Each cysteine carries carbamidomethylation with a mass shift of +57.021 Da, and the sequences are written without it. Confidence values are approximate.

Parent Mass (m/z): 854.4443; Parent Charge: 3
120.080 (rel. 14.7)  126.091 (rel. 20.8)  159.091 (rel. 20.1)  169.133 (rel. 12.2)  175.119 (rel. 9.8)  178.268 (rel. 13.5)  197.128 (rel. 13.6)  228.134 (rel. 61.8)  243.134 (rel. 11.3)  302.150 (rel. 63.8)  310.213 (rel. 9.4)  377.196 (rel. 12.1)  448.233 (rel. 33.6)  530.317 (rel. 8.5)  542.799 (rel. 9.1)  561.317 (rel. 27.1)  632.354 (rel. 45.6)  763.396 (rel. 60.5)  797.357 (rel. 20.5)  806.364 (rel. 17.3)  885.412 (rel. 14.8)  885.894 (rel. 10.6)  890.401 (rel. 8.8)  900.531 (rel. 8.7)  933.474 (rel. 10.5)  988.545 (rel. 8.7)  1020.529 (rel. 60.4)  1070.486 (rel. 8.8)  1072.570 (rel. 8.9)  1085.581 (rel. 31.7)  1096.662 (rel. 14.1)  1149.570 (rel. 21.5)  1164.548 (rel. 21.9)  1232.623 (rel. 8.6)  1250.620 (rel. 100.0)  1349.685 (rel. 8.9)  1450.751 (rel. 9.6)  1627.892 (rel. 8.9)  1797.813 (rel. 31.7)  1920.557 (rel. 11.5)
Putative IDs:
1. LNIPVISAGMDTVTESK[Acetyl]MAIAMAR - 90%
Elemental formula: C109H189N29O35S3 | Calculated mass: 2560.3063 Da | Error: +1.9 ppm | Matched intensity: 58% | Bonds covered: 12 of 23 | Source protein: Inosine-5'-monophosphate dehydrogenase (guaB, P65169)
What each peak is:
1250.620,y11
228.134,b2
763.396,y7
1020.529,y9
632.354,y6
448.233,y4
561.317,y5
1149.570,y10
126.091,imm(K(ac)-NH3)
197.128,internal PV
169.133,internal PV-CO
377.196,y3
175.119,y1
1450.751,y13
310.213,internal IPV
1349.685,y12
1232.623,y11-H2O

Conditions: Species of origin: Staphylococcus aureus. Digestion: trypsin. The data come from Orbitrap Fusion Lumos.